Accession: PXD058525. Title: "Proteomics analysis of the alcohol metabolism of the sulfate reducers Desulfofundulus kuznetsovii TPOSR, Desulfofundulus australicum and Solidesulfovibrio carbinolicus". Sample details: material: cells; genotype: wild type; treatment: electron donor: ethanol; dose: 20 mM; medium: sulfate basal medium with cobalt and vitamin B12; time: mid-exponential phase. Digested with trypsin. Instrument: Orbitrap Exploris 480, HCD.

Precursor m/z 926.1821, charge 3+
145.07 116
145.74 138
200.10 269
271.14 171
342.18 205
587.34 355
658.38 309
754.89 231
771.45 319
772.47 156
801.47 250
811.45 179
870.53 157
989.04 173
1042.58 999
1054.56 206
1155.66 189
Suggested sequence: AQAALAKFPPSPEAELIGDVLAPMLAR
Assignment confidence: probable
Alternatives: none
Mods: none
Chemical formula: C126H206N32O36S
Calculated monoisotopic mass: 2775.4993 Da
Precursor mass error: +9.1 ppm
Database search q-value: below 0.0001
Residues whose order the peaks leave open: A1-Q2, L5-F8, P9-E15, G18-D19, P23-R27
Explained peaks:
145.07 116 ?
145.74 138 ?
200.10 269 b2
271.14 171 b3
342.18 205 b4
587.34 355 y5
658.38 309 y6
754.89 231 b15^2+
771.45 319 y7
772.47 156 ?
801.47 250 b8
811.45 179 b16^2+
870.53 157 y8
989.04 173 ?
1042.58 999 y10
1054.56 206 ?
1155.66 189 y11